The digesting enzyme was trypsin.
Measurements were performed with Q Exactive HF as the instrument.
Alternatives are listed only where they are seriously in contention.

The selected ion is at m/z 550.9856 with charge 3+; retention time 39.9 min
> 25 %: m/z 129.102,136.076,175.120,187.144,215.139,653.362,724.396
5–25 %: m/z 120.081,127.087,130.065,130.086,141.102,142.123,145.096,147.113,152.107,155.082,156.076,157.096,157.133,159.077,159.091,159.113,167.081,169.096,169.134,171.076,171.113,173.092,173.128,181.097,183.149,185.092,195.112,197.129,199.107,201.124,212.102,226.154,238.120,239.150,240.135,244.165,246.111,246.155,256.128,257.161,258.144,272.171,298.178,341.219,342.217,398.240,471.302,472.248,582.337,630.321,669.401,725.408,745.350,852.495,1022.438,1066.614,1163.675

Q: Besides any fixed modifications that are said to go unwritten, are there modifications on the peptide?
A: Nope.

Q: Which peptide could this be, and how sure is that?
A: {"LTTATPTLKAPSAGPPK": "99%"}

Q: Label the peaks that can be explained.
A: 147.113 [y1]; 244.165 [y2]; 341.219 [y3]; 171.113 [y3²⁺]; 398.240 [y4]; 653.362 [y7]; 724.396 [y8]; 852.495 [y9]; 1163.675 [y12]; 582.337 [y12²⁺]; 215.139 [b2]; 129.102 [y1-H2O]; 130.086 [y1-NH3]; 226.154 [y2-H2O]; 197.129 [b2-H2O]; 298.178 [b3-H2O]; 187.144 [a2]; 238.120 [internal APS-H2O]; 256.128 [internal APS]